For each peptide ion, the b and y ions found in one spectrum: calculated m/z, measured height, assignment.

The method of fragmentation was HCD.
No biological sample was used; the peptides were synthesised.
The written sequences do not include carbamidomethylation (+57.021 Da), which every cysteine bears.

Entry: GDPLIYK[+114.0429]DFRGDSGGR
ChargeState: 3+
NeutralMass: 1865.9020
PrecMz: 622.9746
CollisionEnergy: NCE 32
mzs: [173.056, 175.119, 270.108, 352.675, 376.194, 383.193, 426.210, 483.723, 496.277, 548.242, 604.792, 686.324, 742.866, 799.408, 847.934, 851.412, 1319.674]
intensities: [3, 3, 10, 1, 17, 8, 37, 6, 4, 3, 16, 87, 100, 42, 20, 3, 1]
assignment: ["b2", "y1", "b3", "y7(2+)", "y4", "b4", "y8(2+)", "y9(2+)", "b5", "y6", "y10(2+)", "y11(2+)", "y12(2+)", "y13(2+)", "y14(2+)", "y8", "b10"]

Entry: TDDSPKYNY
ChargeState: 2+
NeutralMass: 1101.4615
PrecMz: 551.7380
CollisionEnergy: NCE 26
mzs: [182.081, 217.082, 296.124, 332.109, 419.141, 684.335, 771.367, 807.352, 886.394, 921.395, 1001.421]
intensities: [100, 70, 9, 37, 22, 69, 36, 16, 81, 48, 12]
assignment: ["y1", "b2", "y2", "b3", "b4", "y5", "y6", "b7", "y7", "b8", "y8"]

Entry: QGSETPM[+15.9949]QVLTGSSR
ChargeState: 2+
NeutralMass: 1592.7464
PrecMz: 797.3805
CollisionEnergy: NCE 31
mzs: [175.119, 186.087, 262.151, 273.119, 349.183, 402.162, 406.204, 497.753, 503.210, 507.252, 546.279, 596.803, 600.262, 620.336, 719.405, 847.463, 875.356, 974.425, 994.499, 1091.551, 1192.599, 1321.642, 1408.674, 1465.695]
intensities: [4, 11, 5, 10, 4, 8, 24, 3, 7, 48, 57, 13, 2, 61, 26, 22, 2, 3, 8, 100, 17, 5, 5, 2]
assignment: ["y1", "b2", "y2", "b3", "y3", "b4", "y4", "y9(2+)", "b5", "y5", "y10(2+)", "y11(2+)", "b6", "y6", "y7", "y8", "b8", "b9", "y9", "y10", "y11", "y12", "y13", "y14"]

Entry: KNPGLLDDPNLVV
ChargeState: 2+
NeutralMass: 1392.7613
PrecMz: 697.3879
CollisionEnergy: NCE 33
mzs: [118.086, 217.155, 243.145, 330.239, 340.198, 397.219, 427.224, 475.751, 510.303, 532.772, 541.334, 589.314, 623.388, 638.848, 656.361, 738.414, 853.441, 950.494, 1064.537, 1151.631, 1177.621]
intensities: [37, 100, 34, 2, 5, 5, 7, 26, 28, 69, 7, 65, 12, 10, 1, 14, 54, 6, 94, 5, 36]
assignment: ["y1", "y2", "b2", "y3", "b3", "b4", "b8(2+)", "b9(2+)", "b5", "b10(2+)", "y5", "b11(2+)", "b6", "b12(2+)", "y6", "b7", "b8", "b9", "b10", "y11", "b11"]

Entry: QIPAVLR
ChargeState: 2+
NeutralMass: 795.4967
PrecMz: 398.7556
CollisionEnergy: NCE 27
mzs: [175.119, 242.150, 278.184, 288.203, 387.271, 458.309, 555.361]
intensities: [4, 6, 45, 2, 6, 9, 100]
assignment: ["y1", "b2", "y5(2+)", "y2", "y3", "y4", "y5"]

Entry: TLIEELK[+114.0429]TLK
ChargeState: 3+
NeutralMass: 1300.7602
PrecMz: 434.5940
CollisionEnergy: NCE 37
mzs: [147.113, 215.139, 260.197, 328.223, 358.737, 361.245, 457.266, 586.308, 603.382, 699.392, 716.466, 845.509, 974.552]
intensities: [33, 100, 15, 5, 1, 43, 15, 3, 36, 2, 20, 27, 29]
assignment: ["y1", "b2", "y2", "b3", "y5(2+)", "y3", "b4", "b5", "y4", "b6", "y5", "y6", "y7"]

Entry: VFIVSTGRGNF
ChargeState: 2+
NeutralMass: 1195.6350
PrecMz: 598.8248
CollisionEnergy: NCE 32
mzs: [166.086, 247.144, 360.228, 459.297, 493.252, 550.273, 651.321, 738.353, 837.421, 950.505, 1097.574]
intensities: [6, 100, 25, 1, 2, 12, 17, 90, 75, 44, 5]
assignment: ["y1", "b2", "b3", "b4", "y4", "y5", "y6", "y7", "y8", "y9", "y10"]